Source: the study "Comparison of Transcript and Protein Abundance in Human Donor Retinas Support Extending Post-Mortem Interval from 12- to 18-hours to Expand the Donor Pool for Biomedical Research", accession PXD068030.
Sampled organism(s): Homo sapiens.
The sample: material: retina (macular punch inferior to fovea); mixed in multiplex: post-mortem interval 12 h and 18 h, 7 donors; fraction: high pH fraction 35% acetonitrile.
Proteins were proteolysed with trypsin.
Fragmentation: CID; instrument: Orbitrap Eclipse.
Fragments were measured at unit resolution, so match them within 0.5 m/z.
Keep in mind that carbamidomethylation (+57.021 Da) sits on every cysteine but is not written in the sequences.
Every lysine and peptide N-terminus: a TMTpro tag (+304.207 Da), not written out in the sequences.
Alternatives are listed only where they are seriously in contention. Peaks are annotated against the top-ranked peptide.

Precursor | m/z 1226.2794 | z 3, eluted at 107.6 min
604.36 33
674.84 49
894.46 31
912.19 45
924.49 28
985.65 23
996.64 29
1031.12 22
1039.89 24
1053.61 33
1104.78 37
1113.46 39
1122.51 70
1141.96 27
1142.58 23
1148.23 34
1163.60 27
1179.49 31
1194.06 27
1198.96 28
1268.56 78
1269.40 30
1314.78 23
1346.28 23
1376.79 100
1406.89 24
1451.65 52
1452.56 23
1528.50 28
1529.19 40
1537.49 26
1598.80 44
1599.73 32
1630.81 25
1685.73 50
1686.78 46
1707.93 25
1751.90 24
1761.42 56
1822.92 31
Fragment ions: 604.36 [b3] | 912.19 [y18++] | 985.65 [y19++] | 996.64 [y8 or b15++] | 1031.12 [b16-H2O++] | 1039.89 [b16++] | 1053.61 [y9] | 1104.78 [b17-H2O++] | 1113.46 [b17++] | 1122.51 [y10] | 1141.96 [b18++] | 1163.60 [b8] | 1179.49 [y11] | 1194.06 [y23++] | 1198.96 [b20++] | 1451.65 [y15] | 1452.56 [y15 M+1] | 1528.50 [y29-H2O++] | 1537.49 [y29++] | 1598.80 [y16] | 1599.73 [y16 M+1] | 1685.73 [y17] | 1686.78 [y17 M+1] | 1707.93 [b13] | 1751.90 [b31++] | 1822.92 [y18]
Suggested sequence: LADQCTGLQGFLVFHSFGGGTGS[-18.0106]GFTSLLMER
Match probability: 0.20
Competing matches: LADQCTGLQGFLVFHSFGGGTGSGFTSLLME[-18.0106]R - 0.10; LADQCTGLQGFLVFHSFGGGTGSGFTS[-18.0106]LLMER - 0.05
Precursor neutral mass: 3675.816 Da